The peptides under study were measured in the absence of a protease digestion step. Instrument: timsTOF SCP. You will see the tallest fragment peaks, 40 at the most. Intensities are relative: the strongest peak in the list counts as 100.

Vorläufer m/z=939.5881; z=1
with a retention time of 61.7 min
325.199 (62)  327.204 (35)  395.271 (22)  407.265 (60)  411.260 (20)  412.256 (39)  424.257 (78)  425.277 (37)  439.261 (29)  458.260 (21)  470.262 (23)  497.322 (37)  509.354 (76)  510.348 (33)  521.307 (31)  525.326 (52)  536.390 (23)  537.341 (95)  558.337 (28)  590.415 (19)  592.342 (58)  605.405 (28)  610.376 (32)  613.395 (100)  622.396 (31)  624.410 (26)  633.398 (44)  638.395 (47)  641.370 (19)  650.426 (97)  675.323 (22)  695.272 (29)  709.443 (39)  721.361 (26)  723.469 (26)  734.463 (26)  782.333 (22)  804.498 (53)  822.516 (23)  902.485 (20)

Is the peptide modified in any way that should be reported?
None.

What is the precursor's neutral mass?
Neutral mass: 938.581 Da; formula: (m/z − 1.00728) × 1.

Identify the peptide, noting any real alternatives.
VLNPLITAV - 99%

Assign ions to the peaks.
b3 327.204, b4 424.257, internal PLIT 425.277, a5 509.354, b5 537.341, y6 613.395, b6-NH3 633.398, b6 650.426, b8-H2O 804.498, b8 822.516